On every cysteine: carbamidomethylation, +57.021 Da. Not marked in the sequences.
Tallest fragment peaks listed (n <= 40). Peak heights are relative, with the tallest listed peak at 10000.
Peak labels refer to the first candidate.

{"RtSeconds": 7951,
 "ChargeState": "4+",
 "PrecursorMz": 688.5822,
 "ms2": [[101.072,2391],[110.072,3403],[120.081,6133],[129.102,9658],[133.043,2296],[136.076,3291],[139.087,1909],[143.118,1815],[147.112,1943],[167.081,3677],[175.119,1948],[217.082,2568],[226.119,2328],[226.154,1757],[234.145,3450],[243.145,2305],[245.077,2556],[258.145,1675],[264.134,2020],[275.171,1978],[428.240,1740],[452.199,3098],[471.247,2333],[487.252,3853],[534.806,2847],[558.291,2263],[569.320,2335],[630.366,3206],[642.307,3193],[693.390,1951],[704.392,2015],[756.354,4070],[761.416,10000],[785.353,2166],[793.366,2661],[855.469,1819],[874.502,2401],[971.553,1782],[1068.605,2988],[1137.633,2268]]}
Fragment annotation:
101.072: imm Q
129.102: y(1)-18
147.112: y(1)
234.145: y(2)
243.145: internal NK
258.145: internal SGL
452.199: b(8)^2
471.247: b(4)
534.806: y(11)^2
569.320: y(12)-98^2
642.307: b(6)
704.392: y(7)
756.354: b(7)
761.416: y(8)
793.366: b(15)-98^2
874.502: y(9)
971.553: y(10)
1068.605: y(11)
1137.633: y(12)-98
Interpretation: RGAWGNNM(ox)NSGLNKS(ph)PPLGGAQTISK
Chance of being right: 80%
Not ruled out: RGAWGNNM(ox)NS(ph)GLNKSPPLGGAQTISK (10%)
Too few site-determining ions to place the modification firmly.
Protein match: Friend leukemia integration 1 transcription factor (FLI1, Q01543)
Taxon: Homo sapiens
Observed mass: 2750.300 Da

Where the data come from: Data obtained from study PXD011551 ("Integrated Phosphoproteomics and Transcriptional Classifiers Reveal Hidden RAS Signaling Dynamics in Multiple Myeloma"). The sample is from Homo sapiens. Conditions of this sample: health: multiple myeloma; strain: MM.1S; extract: phosphopeptide enrichment (Fe3+-IMAC). Protein digestion was performed with trypsin. Data were collected with HCD fragmentation on Q Exactive Plus.